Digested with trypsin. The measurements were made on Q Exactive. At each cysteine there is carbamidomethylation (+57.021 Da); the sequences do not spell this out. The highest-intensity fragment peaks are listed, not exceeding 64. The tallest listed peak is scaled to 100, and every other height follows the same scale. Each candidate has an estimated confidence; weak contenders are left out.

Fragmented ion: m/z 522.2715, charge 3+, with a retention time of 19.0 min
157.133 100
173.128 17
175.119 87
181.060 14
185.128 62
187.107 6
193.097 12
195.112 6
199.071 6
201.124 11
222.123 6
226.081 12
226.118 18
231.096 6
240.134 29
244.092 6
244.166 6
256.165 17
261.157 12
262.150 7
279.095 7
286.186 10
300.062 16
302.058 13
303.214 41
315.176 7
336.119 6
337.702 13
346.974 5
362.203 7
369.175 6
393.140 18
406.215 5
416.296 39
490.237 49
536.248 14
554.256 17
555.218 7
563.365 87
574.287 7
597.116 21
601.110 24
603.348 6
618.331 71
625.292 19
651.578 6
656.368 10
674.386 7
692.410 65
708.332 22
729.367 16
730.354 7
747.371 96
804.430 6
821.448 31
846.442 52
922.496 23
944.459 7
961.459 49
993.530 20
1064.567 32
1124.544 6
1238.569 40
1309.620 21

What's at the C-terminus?
Arginine, i.e. R.

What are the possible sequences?
#1 ENEKAATEEFLKR, 99%

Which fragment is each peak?
175.12 = y1 | 226.08 = b2-H2O | 244.09 = b2 | 286.19 = y2-NH3 | 303.21 = y2 | 337.70 = y5-H2O++ | 416.30 = y3 | 554.26 = b5-H2O | 563.37 = y4 | 625.29 = b6-H2O | 674.39 = y5-H2O | 692.41 = y5 | 804.43 = y6-NH3 | 821.45 = y6 | 922.50 = y7 | 993.53 = y8 | 1064.57 = y9
Probably co-isolated: ALAAGGYDVEKNNSR (3+, m/z 522.26): 185.13 = b2 | 256.17 = b3 | 262.15 = y2 | 490.24 = y4 | 618.33 = y5 | 747.37 = y6 | 846.44 = y7 | 1238.57 = y11